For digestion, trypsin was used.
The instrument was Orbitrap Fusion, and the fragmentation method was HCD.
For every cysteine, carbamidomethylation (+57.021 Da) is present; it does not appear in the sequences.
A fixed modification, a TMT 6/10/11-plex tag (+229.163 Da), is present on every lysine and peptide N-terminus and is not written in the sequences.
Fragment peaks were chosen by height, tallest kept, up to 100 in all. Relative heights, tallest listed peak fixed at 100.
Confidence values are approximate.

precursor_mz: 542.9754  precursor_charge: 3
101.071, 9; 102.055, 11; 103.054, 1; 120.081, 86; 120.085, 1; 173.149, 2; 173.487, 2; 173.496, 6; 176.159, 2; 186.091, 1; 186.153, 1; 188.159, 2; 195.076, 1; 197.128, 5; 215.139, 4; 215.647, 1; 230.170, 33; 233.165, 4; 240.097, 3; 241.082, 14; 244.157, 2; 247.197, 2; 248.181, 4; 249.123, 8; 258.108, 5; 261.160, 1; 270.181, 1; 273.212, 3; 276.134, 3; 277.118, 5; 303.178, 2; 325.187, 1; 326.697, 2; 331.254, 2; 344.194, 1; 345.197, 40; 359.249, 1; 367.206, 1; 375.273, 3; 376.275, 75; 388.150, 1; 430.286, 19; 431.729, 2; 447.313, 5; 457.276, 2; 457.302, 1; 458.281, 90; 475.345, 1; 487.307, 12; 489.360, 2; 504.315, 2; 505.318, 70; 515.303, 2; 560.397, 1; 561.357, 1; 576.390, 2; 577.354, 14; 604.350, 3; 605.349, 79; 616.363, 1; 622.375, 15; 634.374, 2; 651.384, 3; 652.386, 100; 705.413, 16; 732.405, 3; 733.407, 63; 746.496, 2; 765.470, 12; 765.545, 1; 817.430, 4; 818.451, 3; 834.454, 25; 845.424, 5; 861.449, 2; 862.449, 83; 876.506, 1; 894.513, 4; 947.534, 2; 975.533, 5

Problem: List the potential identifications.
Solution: DIFQEIFEK
Reliability: 99%

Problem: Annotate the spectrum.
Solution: imm Q at 101.07, imm E at 102.06, imm F at 120.08, whole tag at 230.17, int IF-CO at 233.17, int QE-H2O at 240.10, y2-H2O²⁺ at 244.16, int FE-CO at 249.12, int QE at 258.11, int IF at 261.16, int FQ at 276.13, int FE at 277.12, y3²⁺ at 326.70, b1 at 345.20, y1-NH3 at 359.25, y1 at 376.28, a2 at 430.29, b2 at 458.28, y2-H2O at 487.31, y2 at 505.32, a3 at 577.35, b3 at 605.35, y3-H2O at 634.37, y3 at 652.39, a4 at 705.41, b4 at 733.41, y4 at 765.47, a5 at 834.45, b5-NH3 at 845.42, b5 at 862.45, y5-H2O at 876.51, y5 at 894.51, a6 at 947.53, b6 at 975.53

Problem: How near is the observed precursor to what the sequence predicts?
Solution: The expected m/z is 542.9763, making the error -1.6 ppm.

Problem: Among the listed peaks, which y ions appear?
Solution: y1, y2, y3, y4 and y5.

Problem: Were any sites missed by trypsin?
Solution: None present.